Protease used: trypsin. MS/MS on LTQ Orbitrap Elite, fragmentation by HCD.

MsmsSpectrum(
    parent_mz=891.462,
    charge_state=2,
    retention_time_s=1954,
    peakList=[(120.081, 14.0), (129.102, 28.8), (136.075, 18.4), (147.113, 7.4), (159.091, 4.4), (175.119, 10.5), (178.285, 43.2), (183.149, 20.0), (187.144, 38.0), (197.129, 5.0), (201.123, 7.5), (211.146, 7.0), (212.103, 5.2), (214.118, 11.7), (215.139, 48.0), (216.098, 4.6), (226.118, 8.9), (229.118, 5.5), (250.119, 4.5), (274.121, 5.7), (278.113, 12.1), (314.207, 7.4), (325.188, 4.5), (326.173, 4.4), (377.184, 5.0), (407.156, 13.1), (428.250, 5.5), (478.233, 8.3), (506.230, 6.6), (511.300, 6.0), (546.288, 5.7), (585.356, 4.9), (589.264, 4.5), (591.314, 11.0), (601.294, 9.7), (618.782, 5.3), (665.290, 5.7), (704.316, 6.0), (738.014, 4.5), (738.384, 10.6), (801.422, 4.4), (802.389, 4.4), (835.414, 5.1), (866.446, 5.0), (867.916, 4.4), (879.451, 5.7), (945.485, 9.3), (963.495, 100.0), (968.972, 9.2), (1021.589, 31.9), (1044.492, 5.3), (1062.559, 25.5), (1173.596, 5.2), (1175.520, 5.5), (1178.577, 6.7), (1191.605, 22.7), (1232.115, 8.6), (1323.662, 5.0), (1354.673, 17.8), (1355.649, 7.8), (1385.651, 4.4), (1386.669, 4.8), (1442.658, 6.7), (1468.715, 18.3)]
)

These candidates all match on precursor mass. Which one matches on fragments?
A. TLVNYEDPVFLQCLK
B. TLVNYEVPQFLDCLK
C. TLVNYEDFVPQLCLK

B, that is, TLVNYEVPQFLDCLK.

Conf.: secure
Matched peaks: 120.081: imm(F), 129.102: y1-H2O, 136.075: imm(Y), 147.113: y1, 187.144: a2, 197.129: b2-H2O, 201.123: int. EV-CO, 214.118: int. VN, 215.139: b2, 226.118: int. PQ, 229.118: int. EV, 250.119: int. NY-CO, 278.113: int. NY, 314.207: b3, 325.188: int. VPQ, 326.173: int. EVP, 377.184: int. VNY, 407.156: int. NYE, 428.250: b4, 478.233: y4, 591.314: b5, 601.294: int. PQFLD, 738.384: y6, 866.446: y7, 945.485: y8-H2O, 963.495: y8, 1062.559: y9, 1173.596: b10-H2O, 1191.605: b10, 1354.673: y11, 1468.715: y12